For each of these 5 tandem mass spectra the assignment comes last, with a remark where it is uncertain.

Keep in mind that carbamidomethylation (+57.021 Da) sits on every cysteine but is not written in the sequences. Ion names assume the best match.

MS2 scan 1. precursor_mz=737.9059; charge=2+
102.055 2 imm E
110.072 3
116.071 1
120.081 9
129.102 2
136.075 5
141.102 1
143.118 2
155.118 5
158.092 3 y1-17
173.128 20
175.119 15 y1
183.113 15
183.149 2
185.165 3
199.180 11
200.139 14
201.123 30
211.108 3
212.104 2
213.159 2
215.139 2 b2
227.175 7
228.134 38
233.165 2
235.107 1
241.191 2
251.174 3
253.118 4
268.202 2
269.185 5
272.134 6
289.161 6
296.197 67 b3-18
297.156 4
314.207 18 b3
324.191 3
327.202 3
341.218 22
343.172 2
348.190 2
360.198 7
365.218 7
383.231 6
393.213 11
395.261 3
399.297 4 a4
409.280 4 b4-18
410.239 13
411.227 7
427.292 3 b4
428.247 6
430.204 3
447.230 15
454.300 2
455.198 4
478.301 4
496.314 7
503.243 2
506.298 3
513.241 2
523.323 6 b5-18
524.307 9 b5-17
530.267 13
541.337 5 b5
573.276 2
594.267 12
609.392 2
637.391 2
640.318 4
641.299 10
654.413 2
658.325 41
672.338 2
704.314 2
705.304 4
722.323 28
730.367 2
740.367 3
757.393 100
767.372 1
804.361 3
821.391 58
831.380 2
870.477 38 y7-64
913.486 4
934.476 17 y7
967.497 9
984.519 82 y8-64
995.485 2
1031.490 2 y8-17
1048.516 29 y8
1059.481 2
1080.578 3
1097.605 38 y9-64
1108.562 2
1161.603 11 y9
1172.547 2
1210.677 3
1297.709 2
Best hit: TLVLNEDM(+15.99)RVLR 0.55; else another sequence or form 0.45

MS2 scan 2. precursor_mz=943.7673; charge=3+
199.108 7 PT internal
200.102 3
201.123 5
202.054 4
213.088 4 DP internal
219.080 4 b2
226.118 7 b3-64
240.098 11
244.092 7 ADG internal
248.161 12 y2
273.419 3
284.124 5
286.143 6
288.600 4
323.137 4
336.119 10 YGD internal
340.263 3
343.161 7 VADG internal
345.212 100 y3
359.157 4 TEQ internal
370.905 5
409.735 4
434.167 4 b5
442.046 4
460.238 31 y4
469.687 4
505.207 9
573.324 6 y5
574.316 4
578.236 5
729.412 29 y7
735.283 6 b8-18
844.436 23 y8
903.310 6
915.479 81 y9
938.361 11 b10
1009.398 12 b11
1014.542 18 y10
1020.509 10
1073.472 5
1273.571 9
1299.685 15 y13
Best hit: AM(+15.99)AGSN(+0.98)GFNAATEQYGDLVADGVIDPTK 0.80; else AM(+15.99)AGSNGFN(+0.98)AATEQYGDLVADGVIDPTK 0.10

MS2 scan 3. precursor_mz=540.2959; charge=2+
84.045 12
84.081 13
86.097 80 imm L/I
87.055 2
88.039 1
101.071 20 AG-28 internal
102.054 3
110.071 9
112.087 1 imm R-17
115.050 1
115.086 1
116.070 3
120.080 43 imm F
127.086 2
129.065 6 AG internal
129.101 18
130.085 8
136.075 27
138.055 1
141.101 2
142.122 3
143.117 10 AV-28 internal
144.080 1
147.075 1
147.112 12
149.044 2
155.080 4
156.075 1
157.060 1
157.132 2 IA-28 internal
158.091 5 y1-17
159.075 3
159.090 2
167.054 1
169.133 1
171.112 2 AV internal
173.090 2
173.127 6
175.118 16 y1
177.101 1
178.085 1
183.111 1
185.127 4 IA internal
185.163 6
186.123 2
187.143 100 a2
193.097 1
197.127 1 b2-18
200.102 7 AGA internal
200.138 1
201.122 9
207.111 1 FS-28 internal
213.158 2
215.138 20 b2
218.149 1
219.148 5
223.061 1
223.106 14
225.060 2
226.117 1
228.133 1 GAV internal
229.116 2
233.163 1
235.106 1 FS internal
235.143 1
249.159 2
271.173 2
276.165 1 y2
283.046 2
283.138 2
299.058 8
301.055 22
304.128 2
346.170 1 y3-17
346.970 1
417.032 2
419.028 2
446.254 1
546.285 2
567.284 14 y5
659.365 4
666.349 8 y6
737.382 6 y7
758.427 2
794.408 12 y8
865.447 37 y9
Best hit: TIAGAVGFSTR 0.99
Precursor error: +0.1 ppm | Share of listed intensity explained: 62% | Backbone bonds with an ion: 7 of 10

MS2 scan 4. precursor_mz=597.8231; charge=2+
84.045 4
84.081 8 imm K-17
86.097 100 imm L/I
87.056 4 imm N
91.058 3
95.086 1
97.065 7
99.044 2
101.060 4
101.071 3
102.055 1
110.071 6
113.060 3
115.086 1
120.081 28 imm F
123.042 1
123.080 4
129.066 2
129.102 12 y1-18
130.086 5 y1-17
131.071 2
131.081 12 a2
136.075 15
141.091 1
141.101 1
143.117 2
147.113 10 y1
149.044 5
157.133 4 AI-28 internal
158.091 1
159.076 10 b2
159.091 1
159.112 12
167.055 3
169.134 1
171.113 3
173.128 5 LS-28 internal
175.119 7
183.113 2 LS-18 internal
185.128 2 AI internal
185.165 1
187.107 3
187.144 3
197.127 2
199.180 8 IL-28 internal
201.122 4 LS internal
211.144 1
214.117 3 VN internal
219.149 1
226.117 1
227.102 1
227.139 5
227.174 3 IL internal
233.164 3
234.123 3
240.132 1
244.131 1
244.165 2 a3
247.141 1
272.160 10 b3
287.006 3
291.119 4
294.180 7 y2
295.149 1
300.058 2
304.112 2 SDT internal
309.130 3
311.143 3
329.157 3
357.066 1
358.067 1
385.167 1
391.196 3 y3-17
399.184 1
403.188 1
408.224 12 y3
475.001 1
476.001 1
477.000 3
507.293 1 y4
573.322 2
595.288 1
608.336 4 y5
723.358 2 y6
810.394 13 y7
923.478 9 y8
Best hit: SAILSDTVNFK 0.99
Precursor error: +2.0 ppm | Share of listed intensity explained: 65% | Backbone bonds with an ion: 9 of 10

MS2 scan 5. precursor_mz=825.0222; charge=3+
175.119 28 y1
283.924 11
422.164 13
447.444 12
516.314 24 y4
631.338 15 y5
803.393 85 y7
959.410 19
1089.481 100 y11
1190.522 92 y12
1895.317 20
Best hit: GAN(+0.98)GAVEHM(+15.99)GDNLTGGGDGDDEVIR 0.50; else GANGAVEHM(+15.99)GDNLTGGGDGDDEVIR isolated at M+1 0.35; else another sequence or form 0.15
The extra dalton could be deamidation or an isotope peak.

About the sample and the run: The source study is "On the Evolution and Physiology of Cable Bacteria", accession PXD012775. Sample source (organism): Candidatus Electronema. Sediment bead-beaten in Tris buffer; supernatant aliquots lyophilized, treated with 0–100% formic acid, SDS-PAGE with 8 M urea loading buffer, in-gel digestion; label-free nanoLC-MS/MS (Ultimate3000, Q Exactive, HCD); searched against Ca. Electronema GS draft genome. For digestion, trypsin was used. Instrument of acquisition: Q Exactive. Where isotope peaks gave a fragment's charge, it was converted to its singly charged m/z.